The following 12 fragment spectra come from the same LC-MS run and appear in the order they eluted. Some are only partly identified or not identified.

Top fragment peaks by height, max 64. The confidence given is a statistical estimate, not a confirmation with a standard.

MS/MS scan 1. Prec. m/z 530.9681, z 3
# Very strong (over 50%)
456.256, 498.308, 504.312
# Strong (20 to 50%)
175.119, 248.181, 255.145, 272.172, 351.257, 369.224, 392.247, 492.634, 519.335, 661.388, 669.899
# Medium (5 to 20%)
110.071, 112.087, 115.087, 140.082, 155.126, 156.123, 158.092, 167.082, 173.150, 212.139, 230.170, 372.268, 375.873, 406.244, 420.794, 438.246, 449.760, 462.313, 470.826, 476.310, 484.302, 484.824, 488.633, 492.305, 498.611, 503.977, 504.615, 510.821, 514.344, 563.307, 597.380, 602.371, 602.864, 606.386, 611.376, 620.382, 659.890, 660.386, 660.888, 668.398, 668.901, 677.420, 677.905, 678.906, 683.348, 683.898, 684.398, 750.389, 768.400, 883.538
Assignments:
498.308  precursor-H3PO4^3
456.256  y4
175.119  y1
519.335  b5-H3PO4^2
272.172  y2
255.145  y2-NH3
230.170  intact tag
611.376  b7-H3PO4^2
484.824  b4^2
372.268  b2^2
476.310  b4-NH3^2
750.389  y7-H3PO4
112.087  Imm-R-NH3
420.794  b3^2
438.246  y4-H2O
158.092  y1-NH3
Best candidate: [TMT6plex]-K[TMT6plex]RPQS[Phospho]PSPR
Match probability: 99%
Also possible: n/a
Elemental formula: C60[13C]8H118N19[15N]2O20P; Explained intensity: 39%; Stretches of unproven order: K1-R2, P6-S7

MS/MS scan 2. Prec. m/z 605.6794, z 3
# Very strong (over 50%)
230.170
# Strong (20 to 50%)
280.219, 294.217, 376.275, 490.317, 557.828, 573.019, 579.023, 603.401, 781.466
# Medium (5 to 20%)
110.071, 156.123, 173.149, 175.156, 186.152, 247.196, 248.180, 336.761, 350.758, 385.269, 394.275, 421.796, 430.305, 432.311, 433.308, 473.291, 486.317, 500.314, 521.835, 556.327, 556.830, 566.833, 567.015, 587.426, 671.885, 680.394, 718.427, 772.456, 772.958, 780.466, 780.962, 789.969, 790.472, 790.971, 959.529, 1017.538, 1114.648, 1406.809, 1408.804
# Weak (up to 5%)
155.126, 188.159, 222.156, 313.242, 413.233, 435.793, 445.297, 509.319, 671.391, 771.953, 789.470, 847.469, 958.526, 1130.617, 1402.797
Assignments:
230.170  intact tag
557.828  b6-H3PO4^2
573.019  precursor-H3PO4^3
376.275  y1
490.317  y2
603.401  y3
294.217  b1^2
385.269  b3-H3PO4^2
587.426  b1
1114.648  b6-H3PO4
500.314  b5-H3PO4^2
718.427  y4
350.758  b2^2
1017.538  y7-H3PO4
473.291  y2-NH3
435.793  b4-H3PO4^2
1130.617  y8-H3PO4
847.469  y5
671.391  b8-H3PO4^2
Best candidate: [TMT6plex]-K[TMT6plex]IS[Phospho]TEDINK[TMT6plex]
Match probability: 70%
Also possible: [TMT6plex]-K[TMT6plex]IST[Phospho]EDINK[TMT6plex] (confidence 30%)

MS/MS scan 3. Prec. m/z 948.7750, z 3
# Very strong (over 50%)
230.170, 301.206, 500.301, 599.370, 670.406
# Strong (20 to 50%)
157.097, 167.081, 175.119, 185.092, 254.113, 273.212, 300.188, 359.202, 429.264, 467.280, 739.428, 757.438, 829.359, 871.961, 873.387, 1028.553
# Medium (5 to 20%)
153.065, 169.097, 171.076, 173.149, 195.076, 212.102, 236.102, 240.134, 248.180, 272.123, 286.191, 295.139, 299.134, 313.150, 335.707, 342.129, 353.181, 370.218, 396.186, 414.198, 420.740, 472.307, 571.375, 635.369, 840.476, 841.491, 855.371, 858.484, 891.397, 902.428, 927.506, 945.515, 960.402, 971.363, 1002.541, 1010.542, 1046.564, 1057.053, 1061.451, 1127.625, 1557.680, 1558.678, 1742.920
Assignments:
500.301  b3
599.370  b4
230.170  intact tag
670.406  b5
301.206  b1
359.202  y3
757.438  b6
1028.553  b9-H2O
429.264  b2
175.119  y1
739.428  b6-H2O
273.212  a1
873.387  y8-H3PO4
167.081  int. PS-H2O
185.092  int. PS
254.113  int. SPS-H2O
157.097  int. PS-CO
1742.920  b16
971.363  y8
927.506  b8-H2O
858.484  b7
472.307  a3
571.375  a4
313.150  int. PSQ
1046.564  b9
840.476  b7-H2O
945.515  b8
295.139  int. PSQ-H2O
272.123  int. SPS
1127.625  b10-H2O
414.198  int. PSQT
Best candidate: [TMT6plex]-AQAVASTSTVPSPSQTMPSC[Carbamidomethyl]TS[Phospho]PSR
Match probability: 80%
Also possible: [TMT6plex]-AQAVASTSTVPSPSQTMPSC[Carbamidomethyl]T[Phospho]SPSR (confidence 10%); [TMT6plex]-AQAVASTSTVPSPSQTMPS[Phospho]C[Carbamidomethyl]TSPSR (confidence 10%)

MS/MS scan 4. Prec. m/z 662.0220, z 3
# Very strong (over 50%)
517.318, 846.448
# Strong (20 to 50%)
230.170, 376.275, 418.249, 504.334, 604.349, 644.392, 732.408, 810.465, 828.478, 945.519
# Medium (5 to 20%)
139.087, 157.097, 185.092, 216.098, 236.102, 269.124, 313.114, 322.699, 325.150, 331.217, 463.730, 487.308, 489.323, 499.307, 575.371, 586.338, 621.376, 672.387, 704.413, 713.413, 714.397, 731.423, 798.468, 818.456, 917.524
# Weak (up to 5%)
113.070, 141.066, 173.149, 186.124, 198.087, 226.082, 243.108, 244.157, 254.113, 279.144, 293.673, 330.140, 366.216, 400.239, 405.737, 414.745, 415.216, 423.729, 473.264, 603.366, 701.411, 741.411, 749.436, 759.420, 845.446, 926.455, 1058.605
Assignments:
846.448  b6
517.318  b3
732.408  b5
376.275  y1
230.170  intact tag
644.392  y4-H3PO4
945.519  b7
604.349  b4
504.334  y2
828.478  y6-H3PO4
418.249  b2
818.456  a6
575.371  y3
322.699  y4-H3PO4^2
731.423  y5-H3PO4
917.524  a7
714.397  b5-H2O
487.308  y2-NH3
586.338  b4-H2O
489.323  a3
704.413  a5
331.217  b1
157.097  int. PS-CO
463.730  y6^2
499.307  b3-H2O
216.098  int. SQ
185.092  int. PS
366.216  y5-H3PO4^2
414.745  y6-H3PO4^2
330.140  int. SQN
244.157  y2-NH3^2
1058.605  b8
243.108  int. QN
926.455  y6
198.087  int. SQ-H2O
400.239  b2-H2O
Best candidate: [TMT6plex]-TSVSQNVIPSS[Phospho]AQK[TMT6plex]
Match probability: 90%
Also possible: [TMT6plex]-TSVSQNVIPS[Phospho]SAQK[TMT6plex] (confidence 10%)
Elemental formula: C76[13C]8H145N20[15N]2O30P; Explained intensity: 81%; Stretches of unproven order: P9-S11

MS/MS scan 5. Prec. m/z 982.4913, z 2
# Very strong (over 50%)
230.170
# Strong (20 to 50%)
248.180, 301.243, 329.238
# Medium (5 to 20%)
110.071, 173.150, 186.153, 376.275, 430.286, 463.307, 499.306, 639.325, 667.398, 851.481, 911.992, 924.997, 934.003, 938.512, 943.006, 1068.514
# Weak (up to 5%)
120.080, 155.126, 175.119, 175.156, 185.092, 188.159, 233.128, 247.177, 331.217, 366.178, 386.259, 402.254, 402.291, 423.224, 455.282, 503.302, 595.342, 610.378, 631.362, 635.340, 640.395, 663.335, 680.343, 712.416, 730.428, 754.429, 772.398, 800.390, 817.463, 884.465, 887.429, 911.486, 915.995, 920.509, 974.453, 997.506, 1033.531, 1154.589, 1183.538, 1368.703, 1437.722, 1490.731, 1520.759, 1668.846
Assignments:
230.170  intact tag
301.243  a1
329.238  b1
851.481  y6
376.275  y1
463.307  y2
499.306  b3-H2O
667.398  y4
430.286  b2
610.378  y3
1490.731  b14-H3PO4
631.362  b5
754.429  y5
817.463  b7
920.509  y7-H3PO4
712.416  b6-H2O
730.428  b6
402.291  a2
120.080  Imm-F
Best candidate: [TMT6plex]-VTSGGVSES[Phospho]PSGFSK[TMT6plex]
Match probability: 65%
Also possible: [TMT6plex]-VTSGGVS[Phospho]ESPSGFSK[TMT6plex] (confidence 30%)

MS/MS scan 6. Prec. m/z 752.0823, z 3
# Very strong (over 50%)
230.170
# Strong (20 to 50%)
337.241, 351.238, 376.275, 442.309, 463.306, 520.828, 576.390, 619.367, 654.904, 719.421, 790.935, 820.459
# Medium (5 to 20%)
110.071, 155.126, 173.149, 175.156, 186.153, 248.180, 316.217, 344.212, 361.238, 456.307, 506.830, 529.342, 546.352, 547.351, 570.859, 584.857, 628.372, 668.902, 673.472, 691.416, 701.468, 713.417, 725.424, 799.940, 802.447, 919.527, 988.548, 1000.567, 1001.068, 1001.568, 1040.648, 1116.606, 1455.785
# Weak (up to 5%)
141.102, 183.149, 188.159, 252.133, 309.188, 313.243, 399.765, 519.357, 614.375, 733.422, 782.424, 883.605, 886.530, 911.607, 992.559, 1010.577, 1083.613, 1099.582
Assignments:
230.170  intact tag
619.367  b7-H3PO4^2
463.306  y2
576.390  y3
520.828  b5^2
376.275  y1
719.421  precursor-H3PO4^3
790.935  b10-H3PO4^2
820.459  y5
351.238  b2^2
691.416  y4
584.857  b6^2
701.468  b2
344.212  b1
456.307  b4^2
988.548  y7-H3PO4
919.527  y6
673.472  a2
802.447  y5-H2O
1455.785  y11-H3PO4
316.217  a1
668.902  b8-H3PO4^2
1040.648  b5
1116.606  y8-H3PO4
883.605  a4
733.422  b9-H3PO4^2
399.765  b3^2
911.607  b4
Best candidate: [TMT6plex]-NK[TMT6plex]PLEQS[Phospho]VEDLSK[TMT6plex]
Match probability: 99%
Also possible: n/a
Elemental formula: C87[13C]12H168N20[15N]3O33P; Explained intensity: 65%; Stretches of unproven order: none

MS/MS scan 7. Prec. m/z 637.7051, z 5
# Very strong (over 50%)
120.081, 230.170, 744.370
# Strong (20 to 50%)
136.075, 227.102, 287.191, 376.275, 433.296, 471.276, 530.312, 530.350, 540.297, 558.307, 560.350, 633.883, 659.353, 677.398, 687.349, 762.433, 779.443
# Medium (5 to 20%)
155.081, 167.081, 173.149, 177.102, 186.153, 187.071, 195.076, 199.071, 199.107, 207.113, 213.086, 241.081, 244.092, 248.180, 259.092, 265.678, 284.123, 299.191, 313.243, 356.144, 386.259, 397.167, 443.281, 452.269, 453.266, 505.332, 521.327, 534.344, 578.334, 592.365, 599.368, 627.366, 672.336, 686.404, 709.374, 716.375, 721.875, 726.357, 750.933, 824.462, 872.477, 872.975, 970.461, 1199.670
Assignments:
230.170  intact tag
120.081  Imm-F
744.370  b6
677.398  y8-H3PO4^2
530.350  y3
433.296  y2
687.349  b5
376.275  y1
558.307  b4
560.350  y6-H3PO4^2
659.353  a5
762.433  y5-H3PO4
471.276  b3
540.297  b4-H2O
136.075  Imm-Y
227.102  int. PE
287.191  b1
633.883  y7-H3PO4^2
779.443  y10-H3PO4^2
530.312  a4
187.071  int. EG
265.678  y3^2
155.081  int. GP
241.081  int. EE-H2O
199.107  int. PE-CO
356.144  int. PEE
592.365  int. SFK[TMT6plex]
443.281  a3
970.461  b8
453.266  b3-H2O
284.123  int. EGP
599.368  y4-H3PO4
726.357  b6-H2O
872.975  y12-H3PO4^2 iso1
750.933  y9-H3PO4^2
521.327  int. K[TMT6plex]Y
244.092  int. GEG
505.332  int. FK[TMT6plex]
716.375  a6
259.092  int. EE
872.477  y12-H3PO4^2
Best candidate: [TMT6plex]-GPSSEGPEEEDGEGFSFK[TMT6plex]YS[Phospho]PGK[TMT6plex]
Match probability: 99%
Also possible: n/a
Elemental formula: C129[13C]12H210N28[15N]3O50P; Explained intensity: 84%; Stretches of unproven order: P2-S3, P7-E8, E9-S20

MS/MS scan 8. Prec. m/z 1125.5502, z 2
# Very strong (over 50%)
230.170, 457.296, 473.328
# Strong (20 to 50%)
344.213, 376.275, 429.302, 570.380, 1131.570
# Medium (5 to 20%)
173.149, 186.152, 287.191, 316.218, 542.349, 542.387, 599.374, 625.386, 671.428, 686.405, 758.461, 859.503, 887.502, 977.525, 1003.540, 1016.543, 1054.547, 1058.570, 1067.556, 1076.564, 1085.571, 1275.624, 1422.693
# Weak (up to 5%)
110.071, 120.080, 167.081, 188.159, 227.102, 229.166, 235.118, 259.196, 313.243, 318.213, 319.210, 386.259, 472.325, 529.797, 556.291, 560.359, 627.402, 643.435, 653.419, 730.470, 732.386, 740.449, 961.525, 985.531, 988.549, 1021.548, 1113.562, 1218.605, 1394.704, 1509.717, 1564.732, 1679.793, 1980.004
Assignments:
473.328  y2
230.170  intact tag
457.296  b3
570.380  b4
429.302  a3
1131.570  b9
376.275  y1
344.213  b2
671.428  b5
542.349  y3-H3PO4
758.461  b6
1016.543  b8
887.502  b7
542.387  a4
1275.624  b11
1422.693  b12
859.503  a7
316.218  a2
1076.564  precursor-H3PO4^2
287.191  b1
120.080  Imm-F
1218.605  b10
643.435  a5
1509.717  b13
259.196  a1
653.419  b5-H2O
1394.704  a12
740.449  b6-H2O
1679.793  b15-H3PO4
988.549  a8
1113.562  b9-H2O
1021.548  y8-H3PO4
Best candidate: [TMT6plex]-GGLLTSEEDSGFSTS[Phospho]PK[TMT6plex]
Match probability: 50%
Also possible: [TMT6plex]-GGLLTSEEDSGFST[Phospho]SPK[TMT6plex] (confidence 40%); [TMT6plex]-GGLLTSEEDSGFS[Phospho]TSPK[TMT6plex] (confidence 10%)

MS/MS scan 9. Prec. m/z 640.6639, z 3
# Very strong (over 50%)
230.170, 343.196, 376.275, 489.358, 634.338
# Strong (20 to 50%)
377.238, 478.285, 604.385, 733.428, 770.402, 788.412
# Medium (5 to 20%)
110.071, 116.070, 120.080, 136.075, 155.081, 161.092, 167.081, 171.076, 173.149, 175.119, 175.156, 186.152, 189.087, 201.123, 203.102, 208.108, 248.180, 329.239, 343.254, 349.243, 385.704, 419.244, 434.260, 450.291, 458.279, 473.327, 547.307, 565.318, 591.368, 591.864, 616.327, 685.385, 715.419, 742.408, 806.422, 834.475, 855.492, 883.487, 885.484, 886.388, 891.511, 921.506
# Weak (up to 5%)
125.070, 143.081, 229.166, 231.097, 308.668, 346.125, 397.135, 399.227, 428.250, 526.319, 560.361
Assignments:
230.170  intact tag
376.275  y1
634.338  b4-H3PO4
489.358  y2
604.385  y3
478.285  b2
377.238  b1
733.428  y4
788.412  b6-H3PO4
921.506  y6
834.475  y5
886.388  b6
171.076  int. TS-H2O
120.080  Imm-F
349.243  a1
203.102  int. TE-CO
161.092  int. TS-CO
155.081  int. PG
565.318  b3
201.123  int. LS
715.419  y4-H2O
450.291  a2
547.307  b3-H2O
189.087  int. TS
346.125  int. TED
231.097  int. TE
Best candidate: [TMT6plex]-FTSS[Phospho]PGLSTEDLK[TMT6plex]
Match probability: 98%
Also possible: n/a
Elemental formula: C76[13C]8H137N16[15N]2O30P; Explained intensity: 63%; Stretches of unproven order: S4-G6

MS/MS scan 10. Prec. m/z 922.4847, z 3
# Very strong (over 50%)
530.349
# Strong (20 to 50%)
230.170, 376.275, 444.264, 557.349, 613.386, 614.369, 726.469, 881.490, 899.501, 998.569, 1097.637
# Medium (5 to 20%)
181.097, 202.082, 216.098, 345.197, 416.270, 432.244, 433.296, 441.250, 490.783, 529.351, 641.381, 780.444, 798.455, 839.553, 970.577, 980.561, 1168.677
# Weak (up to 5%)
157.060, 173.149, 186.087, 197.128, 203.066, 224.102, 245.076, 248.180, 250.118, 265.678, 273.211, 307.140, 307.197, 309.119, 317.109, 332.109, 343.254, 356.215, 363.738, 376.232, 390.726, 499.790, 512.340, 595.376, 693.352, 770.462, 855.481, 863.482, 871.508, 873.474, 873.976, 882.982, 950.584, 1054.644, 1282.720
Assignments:
530.349  y3
614.369  b4
557.349  b3
613.386  y4-H3PO4
230.170  intact tag
881.490  b7-H2O
376.275  y1
726.469  y5-H3PO4
444.264  b2
899.501  b7
998.569  b8
1097.637  b9
345.197  b1
433.296  y2
980.561  b8-H2O
416.270  a2
1168.677  b10
216.098  int. SQ
798.455  b6
780.444  b6-H2O
970.577  a8
202.082  int. NS
529.351  a3
839.553  y6-H3PO4
186.087  int. AN
332.109  int. SDE
871.508  a7
245.076  int. DE
1054.644  y8-H3PO4
203.066  int. SD
317.109  int. NSD
265.678  y3^2
307.197  y4-H3PO4^2
512.340  y3-H2O
770.462  a6
1282.720  b11
363.738  y5-H3PO4^2
693.352  y4-H2O
Best candidate: [TMT6plex]-DVLGPSTVVANSDESQLLT[Phospho]PGK[TMT6plex]
Match probability: 99%
Also possible: n/a
Elemental formula: C111[13C]8H200N27[15N]2O43P; Explained intensity: 82%; Stretches of unproven order: P5-S6, S12-T19

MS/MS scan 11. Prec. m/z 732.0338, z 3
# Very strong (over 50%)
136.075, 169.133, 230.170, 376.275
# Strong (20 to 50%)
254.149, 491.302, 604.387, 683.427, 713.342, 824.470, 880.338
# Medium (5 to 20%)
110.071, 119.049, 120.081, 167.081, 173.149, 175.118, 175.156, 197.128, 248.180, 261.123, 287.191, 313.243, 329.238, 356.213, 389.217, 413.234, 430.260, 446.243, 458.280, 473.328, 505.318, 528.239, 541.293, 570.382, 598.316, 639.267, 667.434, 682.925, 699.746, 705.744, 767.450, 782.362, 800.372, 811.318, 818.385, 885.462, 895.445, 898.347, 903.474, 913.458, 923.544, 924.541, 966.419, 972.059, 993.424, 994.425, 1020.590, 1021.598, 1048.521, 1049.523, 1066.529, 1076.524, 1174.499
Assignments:
230.170  intact tag
136.075  Imm-Y
376.275  y1
169.133  int. PV-CO
491.302  y2
824.470  y5
880.338  b7-H2O
604.387  y3
254.149  int. PVG
713.342  b6-H3PO4
800.372  b7-H3PO4
197.128  int. PV
639.267  b4
811.318  b6
1021.598  y7 iso1
1020.590  y7
913.458  b8-H3PO4
898.347  b7
356.213  b2-H3PO4
413.234  b3-H3PO4
767.450  y4
541.293  b4-H3PO4
1076.524  b9-H3PO4
1174.499  b9
287.191  b1
924.541  y6 iso1
261.123  int. YP
598.316  b5-H3PO4
993.424  b8-H2O
923.544  y6
Best candidate: [TMT6plex]-GS[Phospho]GQGDSLYPVGYLDK[TMT6plex]
Match probability: 99%
Also possible: n/a
Elemental formula: C89[13C]8H151N20[15N]2O33P; Explained intensity: 69%; Stretches of unproven order: S2-Q4, G5-D6, L8-Y9

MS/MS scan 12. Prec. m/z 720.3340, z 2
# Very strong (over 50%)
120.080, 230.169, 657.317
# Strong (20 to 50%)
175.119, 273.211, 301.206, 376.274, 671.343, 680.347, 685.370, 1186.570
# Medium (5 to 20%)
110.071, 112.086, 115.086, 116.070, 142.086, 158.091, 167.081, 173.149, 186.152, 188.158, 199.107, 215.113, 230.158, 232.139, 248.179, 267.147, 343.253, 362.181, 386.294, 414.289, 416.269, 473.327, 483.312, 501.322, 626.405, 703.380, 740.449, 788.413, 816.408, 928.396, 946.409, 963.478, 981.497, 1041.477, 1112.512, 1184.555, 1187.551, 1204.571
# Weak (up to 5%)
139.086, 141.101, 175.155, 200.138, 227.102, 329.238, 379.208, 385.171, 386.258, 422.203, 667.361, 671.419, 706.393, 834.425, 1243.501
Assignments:
230.169  intact tag
120.080  Imm-F
657.317  y5
685.370  b5-H3PO4
301.206  b1
671.343  precursor-H3PO4^2
175.119  y1
273.211  a1
816.408  b6-H3PO4
362.181  y3-NH3
215.113  y2-NH3
473.327  a3
414.289  b2
158.091  y1-NH3
483.312  b3-H2O
963.478  b7-H3PO4
501.322  b3
112.086  Imm-R-NH3
386.294  a2
1041.477  y9-H3PO4
928.396  y8-H3PO4
232.139  y2
379.208  y3
Best candidate: [TMT6plex]-AISS[Phospho]DMFFGR
Match probability: 80%
Also possible: [TMT6plex]-AIS[Phospho]SDMFFGR (confidence 15%)

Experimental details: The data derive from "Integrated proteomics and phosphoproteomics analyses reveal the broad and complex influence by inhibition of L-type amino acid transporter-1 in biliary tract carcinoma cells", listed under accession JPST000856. The sample under study is from Homo sapiens. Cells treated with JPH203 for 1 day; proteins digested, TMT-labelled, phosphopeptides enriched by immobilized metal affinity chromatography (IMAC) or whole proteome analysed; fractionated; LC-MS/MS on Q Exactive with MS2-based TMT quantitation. Sample conditions: strain: HuCCT1; material: biliary tract cancer cells; extract: IMAC phosphopeptide enrichment. The proteins had been digested by trypsin. Mass spectrometer: Q Exactive.